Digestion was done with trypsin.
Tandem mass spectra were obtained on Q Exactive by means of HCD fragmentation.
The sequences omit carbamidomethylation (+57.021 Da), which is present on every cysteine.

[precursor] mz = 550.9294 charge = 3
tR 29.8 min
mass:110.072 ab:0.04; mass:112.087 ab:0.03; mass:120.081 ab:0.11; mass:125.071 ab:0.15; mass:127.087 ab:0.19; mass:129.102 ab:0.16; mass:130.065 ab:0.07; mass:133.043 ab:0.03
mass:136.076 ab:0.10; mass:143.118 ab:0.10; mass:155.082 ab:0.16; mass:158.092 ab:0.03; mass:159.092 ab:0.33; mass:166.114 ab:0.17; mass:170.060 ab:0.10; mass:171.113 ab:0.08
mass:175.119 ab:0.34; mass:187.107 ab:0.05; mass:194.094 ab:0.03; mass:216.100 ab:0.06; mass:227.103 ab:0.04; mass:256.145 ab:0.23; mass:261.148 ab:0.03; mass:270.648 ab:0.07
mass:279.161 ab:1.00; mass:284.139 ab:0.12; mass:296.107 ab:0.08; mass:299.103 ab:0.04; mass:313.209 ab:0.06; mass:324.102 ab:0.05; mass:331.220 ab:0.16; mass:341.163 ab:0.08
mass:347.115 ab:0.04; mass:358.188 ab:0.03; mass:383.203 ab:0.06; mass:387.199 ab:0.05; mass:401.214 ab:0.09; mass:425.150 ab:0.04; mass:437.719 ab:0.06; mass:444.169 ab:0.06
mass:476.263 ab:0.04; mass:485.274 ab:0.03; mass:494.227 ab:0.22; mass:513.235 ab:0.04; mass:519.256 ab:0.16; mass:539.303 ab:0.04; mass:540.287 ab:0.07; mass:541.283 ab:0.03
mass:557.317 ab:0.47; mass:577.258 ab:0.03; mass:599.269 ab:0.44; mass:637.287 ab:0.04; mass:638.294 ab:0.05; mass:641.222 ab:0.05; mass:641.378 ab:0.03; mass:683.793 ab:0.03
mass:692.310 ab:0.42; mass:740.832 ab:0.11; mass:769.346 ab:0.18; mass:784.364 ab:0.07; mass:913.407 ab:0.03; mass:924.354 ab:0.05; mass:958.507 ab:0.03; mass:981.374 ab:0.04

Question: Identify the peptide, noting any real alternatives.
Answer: IGPWCYTTDPERR (near certain, 99%)

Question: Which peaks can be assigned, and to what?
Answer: imm R-NH3 at 112.087, internal GP-CO at 127.087, imm C(cam) at 133.043, imm Y at 136.076, a2 at 143.118, internal GP at 155.082, y1-NH3 at 158.092, imm W at 159.092, y2(2+) at 166.114, b2 at 171.113, y1 at 175.119, internal PE at 227.103, internal PW-CO at 256.145, y4-NH3(2+) at 270.648, y4(2+) at 279.161, internal PW at 284.139, internal CY-CO at 296.107, y2-H2O at 313.209, internal CY at 324.102, y2 at 331.220, internal GPW at 341.163, internal WC at 347.115, internal PER at 383.203, y6(2+) at 387.199, internal CYT at 425.150, y7(2+) at 437.719, internal PWC at 444.169, y11(3+) at 494.227, y12(3+) at 513.235, y8(2+) at 519.256, y4-H2O at 539.303, y4-NH3 at 540.287, y4 at 557.317, y9(2+) at 599.269, y10-NH3(2+) at 683.793, y10(2+) at 692.310, y11(2+) at 740.832, y12(2+) at 769.346